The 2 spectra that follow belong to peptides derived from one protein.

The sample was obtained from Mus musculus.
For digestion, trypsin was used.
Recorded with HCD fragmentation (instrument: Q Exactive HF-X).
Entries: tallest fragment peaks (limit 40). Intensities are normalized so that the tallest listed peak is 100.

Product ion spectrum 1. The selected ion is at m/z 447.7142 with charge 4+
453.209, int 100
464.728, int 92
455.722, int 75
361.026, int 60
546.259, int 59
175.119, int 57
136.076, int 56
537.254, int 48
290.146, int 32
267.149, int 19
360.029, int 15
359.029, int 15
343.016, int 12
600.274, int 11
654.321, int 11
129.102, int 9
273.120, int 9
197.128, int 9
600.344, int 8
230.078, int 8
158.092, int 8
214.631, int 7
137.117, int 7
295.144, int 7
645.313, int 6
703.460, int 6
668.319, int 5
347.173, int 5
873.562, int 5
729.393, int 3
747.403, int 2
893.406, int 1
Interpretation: ELERERDYPFYDR, probability 0.99
Peak labels:
mz,ion
453.209,y3
464.728,b7++
455.722,b7-H2O++
546.259,b8++
175.119,y1
136.076,imm. Y
537.254,b8-H2O++
290.146,y2
600.274,y4
273.120,y2-NH3
158.092,y1-NH3
668.319,b10++

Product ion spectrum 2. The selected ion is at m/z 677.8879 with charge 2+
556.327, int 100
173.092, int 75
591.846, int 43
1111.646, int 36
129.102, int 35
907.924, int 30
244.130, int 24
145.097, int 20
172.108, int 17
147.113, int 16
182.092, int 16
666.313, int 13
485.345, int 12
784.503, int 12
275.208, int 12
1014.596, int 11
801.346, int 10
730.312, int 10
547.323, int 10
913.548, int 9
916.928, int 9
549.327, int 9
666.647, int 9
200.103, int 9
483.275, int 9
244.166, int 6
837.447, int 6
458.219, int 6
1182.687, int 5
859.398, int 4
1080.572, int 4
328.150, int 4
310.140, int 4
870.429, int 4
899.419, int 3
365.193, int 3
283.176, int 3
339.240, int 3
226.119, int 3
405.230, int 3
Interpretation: TAAPTEGKNPLKK, probability 0.99
Peak labels:
mz,ion
556.327,y10++
173.092,b2
591.846,y11++
1111.646,y10
129.102,y1-H2O
244.130,b3
145.097,a2
147.113,y1
485.345,y4
784.503,y7
275.208,y2
1014.596,y9
547.323,y10-H2O++
913.548,y8
1182.687,y11
1080.572,b11
328.150,internal PTE
310.140,internal PTE-H2O
870.429,b9
339.240,internal PLK
226.119,b3-H2O

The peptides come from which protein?
RNA-binding protein 15 (Rbm15, Q0VBL3).

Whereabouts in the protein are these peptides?
ELERERDYPFYDR (325-337), TAAPTEGKNPLKK (734-746).

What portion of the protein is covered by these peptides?
The protein has 962 residues and they cover 26 of them (3%).